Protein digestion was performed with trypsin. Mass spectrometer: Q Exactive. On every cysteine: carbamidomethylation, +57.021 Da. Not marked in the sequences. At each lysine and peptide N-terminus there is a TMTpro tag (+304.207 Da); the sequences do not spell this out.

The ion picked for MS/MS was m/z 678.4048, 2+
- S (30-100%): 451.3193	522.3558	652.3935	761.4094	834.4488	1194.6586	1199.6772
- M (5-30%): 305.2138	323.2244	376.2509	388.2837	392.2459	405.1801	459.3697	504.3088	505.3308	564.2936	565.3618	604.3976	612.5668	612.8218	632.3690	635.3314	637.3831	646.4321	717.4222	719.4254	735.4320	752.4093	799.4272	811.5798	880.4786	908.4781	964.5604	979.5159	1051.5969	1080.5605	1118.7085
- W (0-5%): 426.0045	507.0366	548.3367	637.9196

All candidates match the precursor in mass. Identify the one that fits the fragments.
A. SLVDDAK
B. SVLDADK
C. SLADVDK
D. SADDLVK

SLVDDAK, listed as A. Matched ions (b and y): 10 for A, 7 for B, 4 for C and 3 for D.

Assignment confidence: 99%
Assigned peaks:
whole tag	305.2138
b1	392.2459
y1	451.3193
b2	505.3308
y2	522.3558
b3	604.3976
y3	637.3831
b4	719.4254
y4	752.4093
b5	834.4488
y6	964.5604